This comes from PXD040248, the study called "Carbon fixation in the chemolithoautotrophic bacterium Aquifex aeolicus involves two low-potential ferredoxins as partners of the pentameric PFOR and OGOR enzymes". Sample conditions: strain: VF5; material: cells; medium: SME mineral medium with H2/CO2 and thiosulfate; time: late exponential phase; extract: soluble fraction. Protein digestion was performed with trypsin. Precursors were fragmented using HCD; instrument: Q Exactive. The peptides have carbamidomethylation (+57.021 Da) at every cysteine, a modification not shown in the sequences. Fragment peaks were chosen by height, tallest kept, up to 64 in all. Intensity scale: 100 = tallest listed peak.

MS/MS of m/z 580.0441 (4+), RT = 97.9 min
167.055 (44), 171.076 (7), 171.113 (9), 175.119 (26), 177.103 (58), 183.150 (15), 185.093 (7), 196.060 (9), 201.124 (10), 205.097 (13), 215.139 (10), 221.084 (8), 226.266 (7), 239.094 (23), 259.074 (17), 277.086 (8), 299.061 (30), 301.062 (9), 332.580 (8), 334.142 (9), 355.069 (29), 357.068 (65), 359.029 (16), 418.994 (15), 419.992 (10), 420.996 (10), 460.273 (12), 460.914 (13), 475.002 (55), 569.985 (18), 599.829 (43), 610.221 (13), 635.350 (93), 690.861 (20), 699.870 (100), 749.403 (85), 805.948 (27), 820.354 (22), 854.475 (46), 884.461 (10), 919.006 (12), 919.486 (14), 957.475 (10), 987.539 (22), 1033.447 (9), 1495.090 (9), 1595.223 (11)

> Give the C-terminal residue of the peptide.
Arginine [R].

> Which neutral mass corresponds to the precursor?
Subtract 1.00728 from the m/z and multiply the result by 4: 2316.147 Da.

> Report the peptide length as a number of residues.
20 amino acid residues.

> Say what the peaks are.
175.119: y1+
177.103: a2+
205.097: b2+
259.074: internal-EM(ox)-H2O
277.086: internal-EM(ox)
334.142: b3+
569.985: y15+++
599.829: y10++
610.221: b5+
635.350: y11++
690.861: y12-H2O++
699.870: y12++
749.403: y13++
805.948: y14++
820.354: b7+
854.475: y15++

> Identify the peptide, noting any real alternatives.
  GFEM(ox)EPIVEAGEERVPLKDR (99%)

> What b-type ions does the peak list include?
b2, b3, b5 and b7.